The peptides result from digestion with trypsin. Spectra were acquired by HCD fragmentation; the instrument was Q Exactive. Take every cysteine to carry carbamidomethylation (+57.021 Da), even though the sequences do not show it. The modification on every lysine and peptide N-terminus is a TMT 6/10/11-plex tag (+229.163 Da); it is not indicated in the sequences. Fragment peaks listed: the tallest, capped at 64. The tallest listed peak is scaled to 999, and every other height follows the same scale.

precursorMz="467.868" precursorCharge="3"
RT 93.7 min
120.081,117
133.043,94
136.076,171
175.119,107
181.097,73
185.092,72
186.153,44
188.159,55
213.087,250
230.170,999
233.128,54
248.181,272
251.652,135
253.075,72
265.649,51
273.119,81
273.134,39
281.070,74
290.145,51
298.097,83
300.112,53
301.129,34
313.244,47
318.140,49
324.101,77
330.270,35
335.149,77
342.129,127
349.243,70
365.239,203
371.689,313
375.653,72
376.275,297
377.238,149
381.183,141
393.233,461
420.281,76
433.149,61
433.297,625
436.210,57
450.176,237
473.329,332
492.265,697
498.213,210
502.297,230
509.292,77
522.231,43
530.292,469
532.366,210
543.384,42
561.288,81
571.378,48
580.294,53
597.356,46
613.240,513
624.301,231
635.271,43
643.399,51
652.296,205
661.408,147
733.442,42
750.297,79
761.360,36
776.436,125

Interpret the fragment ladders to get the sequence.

The precursor appears at m/z 467.868 with charge 3+; its neutral mass is 1400.582 Da.

y fragments, read from the C-terminus, starting with one water and one proton (19.018):
y2 290.145: +271.127 = a gap (could be D + R, in either order)
y3 450.176: +160.031 = C(+57.02)
y4 613.240: +163.064 = Y
y5 750.297: +137.057 = H
Intact peptide (MH+) less the final y ion: 651.29 = residues not identified by this step

The b ladder begins at 1.007 (a proton) and is read from the N-terminus:
b1 377.238: +376.231 = F with the terminal +229.16
b2 492.265: +115.027 = D
b3 652.296: +160.031 = C(+57.02)

So far the sequence reads FDCHYC{271.127}, with masses in place of the unread parts.

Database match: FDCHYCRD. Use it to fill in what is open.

271.127 Da is RD, whose residues add up to 271.128.
Its calculated mass is 1400.580 Da, and the precursor gives 1400.582.

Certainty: 99%
Fragment annotation: imm. F 120.08, imm. C(cam) 133.04, imm. Y 136.08, cleaved tag 230.17, y2-17 273.12, y2 290.15, a1 349.24, y5(2+) 375.65, b1 377.24, y3-17 433.15, y3 450.18, b2 492.27, y4 613.24, a3 624.30, b3 652.30, y5 750.30